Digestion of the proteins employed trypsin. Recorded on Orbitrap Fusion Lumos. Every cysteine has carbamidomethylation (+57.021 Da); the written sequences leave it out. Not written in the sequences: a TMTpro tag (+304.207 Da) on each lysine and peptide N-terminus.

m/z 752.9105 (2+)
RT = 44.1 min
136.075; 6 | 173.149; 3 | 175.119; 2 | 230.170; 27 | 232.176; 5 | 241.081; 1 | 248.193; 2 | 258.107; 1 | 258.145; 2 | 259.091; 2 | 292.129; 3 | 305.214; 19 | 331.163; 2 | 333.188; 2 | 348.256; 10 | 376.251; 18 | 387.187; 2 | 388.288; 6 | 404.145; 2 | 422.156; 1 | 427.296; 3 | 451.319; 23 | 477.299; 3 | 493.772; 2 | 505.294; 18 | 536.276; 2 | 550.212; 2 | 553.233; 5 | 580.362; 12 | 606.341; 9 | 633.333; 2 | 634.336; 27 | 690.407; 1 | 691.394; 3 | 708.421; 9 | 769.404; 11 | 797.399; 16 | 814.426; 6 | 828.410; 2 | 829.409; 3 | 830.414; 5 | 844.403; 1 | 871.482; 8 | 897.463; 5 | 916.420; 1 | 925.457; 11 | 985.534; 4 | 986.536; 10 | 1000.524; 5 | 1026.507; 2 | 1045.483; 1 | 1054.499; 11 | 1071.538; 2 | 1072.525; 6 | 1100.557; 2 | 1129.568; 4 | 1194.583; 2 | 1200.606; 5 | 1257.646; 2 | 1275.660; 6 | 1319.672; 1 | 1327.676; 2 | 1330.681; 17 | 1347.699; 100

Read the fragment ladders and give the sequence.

Precursor neutral mass is 1503.806 Da (m/z 752.9105, charge state 2+).

y series | from C-terminus | start H2O + H+ (19.018):
y1 451.319: +432.301 = K(+304.21)
y2 580.362: +129.043 = E
y3 708.421: +128.059 = Q
y4 871.482: +163.061 = Y
y5 1000.524: +129.042 = E
y6 1129.568: +129.044 = E
Final y -> MH+: 375.25 = A with the terminal +304.21

b series from the N-terminal end, starting value H+ (1.007):
b1 376.251: +375.244 = A with the terminal +304.21
b2 505.294: +129.043 = E
b3 634.336: +129.042 = E
b4 797.399: +163.063 = Y
b5 925.457: +128.058 = Q
b6 1054.499: +129.042 = E
Delta (MH+ - H2O - last b): 432.30 = K(+304.21)

Matched peptide: AEEYQEK. Calculated mass: 1503.807 Da.

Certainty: 99%
Marked peaks:
  634.336 b3
  451.319 y1
  305.214 tag ion
  376.251 b1
  505.294 b2
  797.399 b4
  580.362 y2
  1054.499 b6
  925.457 b5
  769.404 a4
  348.256 a1
  708.421 y3
  606.341 a3
  871.482 y4
  136.075 Imm-Y
  897.463 a5
  1000.524 y5
  1129.568 y6
  477.299 a2
  691.394 y3-NH3
  292.129 int(YQ)
  1026.507 a6
  259.091 int(EE)
  550.212 int(EEYQ)
  404.145 int(EEY-H2O)
  258.107 int(QE)
  690.407 y3-H2O
  422.156 int(EEY)
  241.081 int(EE-H2O)